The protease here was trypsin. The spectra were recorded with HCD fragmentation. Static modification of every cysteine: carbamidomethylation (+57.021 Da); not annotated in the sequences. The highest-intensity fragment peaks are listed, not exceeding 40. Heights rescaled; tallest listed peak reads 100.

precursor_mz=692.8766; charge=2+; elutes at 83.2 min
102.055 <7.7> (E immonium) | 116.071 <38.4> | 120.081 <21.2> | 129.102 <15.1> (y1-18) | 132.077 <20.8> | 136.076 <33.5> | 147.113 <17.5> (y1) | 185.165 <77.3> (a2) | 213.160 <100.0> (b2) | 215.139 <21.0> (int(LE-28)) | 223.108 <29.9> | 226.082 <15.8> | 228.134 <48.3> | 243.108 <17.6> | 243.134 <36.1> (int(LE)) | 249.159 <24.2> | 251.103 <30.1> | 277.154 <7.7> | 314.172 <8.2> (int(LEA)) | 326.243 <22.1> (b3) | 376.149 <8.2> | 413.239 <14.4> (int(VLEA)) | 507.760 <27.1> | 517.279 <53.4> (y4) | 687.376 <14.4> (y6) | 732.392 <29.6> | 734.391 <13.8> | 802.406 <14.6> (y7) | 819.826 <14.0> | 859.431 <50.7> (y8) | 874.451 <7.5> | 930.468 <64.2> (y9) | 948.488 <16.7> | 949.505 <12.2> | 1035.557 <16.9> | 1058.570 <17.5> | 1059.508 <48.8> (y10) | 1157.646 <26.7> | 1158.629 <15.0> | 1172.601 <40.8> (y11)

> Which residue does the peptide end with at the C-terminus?
K, that is, lysine.

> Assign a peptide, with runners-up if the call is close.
{"IVLEAGN[+0.9840]GLPSWK": "99%"}

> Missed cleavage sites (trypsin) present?
No, none.

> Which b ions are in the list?
b2 and b3.

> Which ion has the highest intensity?
m/z: 213.160 | Ion: b2 | Description: the first 2 residues (IV), charge 1+

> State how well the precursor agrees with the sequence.
Calculated m/z 692.8772 implies an error of -0.8 ppm.